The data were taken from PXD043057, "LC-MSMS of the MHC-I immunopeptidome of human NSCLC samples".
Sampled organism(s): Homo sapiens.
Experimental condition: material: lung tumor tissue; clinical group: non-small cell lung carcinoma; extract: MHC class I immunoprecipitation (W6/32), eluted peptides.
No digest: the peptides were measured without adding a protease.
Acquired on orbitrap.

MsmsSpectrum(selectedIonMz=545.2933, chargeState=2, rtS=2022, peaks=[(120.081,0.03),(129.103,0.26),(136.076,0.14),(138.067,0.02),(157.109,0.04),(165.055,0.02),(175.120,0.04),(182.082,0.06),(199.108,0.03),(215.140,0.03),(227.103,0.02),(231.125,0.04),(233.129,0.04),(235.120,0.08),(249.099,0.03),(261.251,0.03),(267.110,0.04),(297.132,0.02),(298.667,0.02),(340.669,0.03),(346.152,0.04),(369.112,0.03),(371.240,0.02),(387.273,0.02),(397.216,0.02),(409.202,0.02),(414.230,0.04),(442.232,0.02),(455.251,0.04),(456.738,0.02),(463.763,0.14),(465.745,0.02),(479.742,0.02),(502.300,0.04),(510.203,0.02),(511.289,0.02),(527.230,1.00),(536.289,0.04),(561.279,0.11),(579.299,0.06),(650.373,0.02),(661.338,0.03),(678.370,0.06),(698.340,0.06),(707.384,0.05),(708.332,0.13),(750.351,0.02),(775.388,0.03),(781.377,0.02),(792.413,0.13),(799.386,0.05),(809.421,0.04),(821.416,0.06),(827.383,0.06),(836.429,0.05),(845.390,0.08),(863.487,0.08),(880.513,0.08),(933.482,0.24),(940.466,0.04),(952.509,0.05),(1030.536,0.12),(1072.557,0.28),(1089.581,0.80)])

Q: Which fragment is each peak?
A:
- 136.076: Imm-Y
- 182.082: y1+
- 298.667: b5++
- 536.289: parent-H2O++
- 579.299: b5-NH3+
- 650.373: y5+
- 678.370: b6-NH3+
- 707.384: y6+
- 792.413: b7-NH3+
- 836.429: y7+
- 933.482: y8+
- 1089.581: parent+

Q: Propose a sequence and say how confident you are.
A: RPEGRVNVY (near certain)

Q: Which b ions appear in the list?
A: b5.

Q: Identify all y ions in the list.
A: y1, y5, y6, y7 and y8.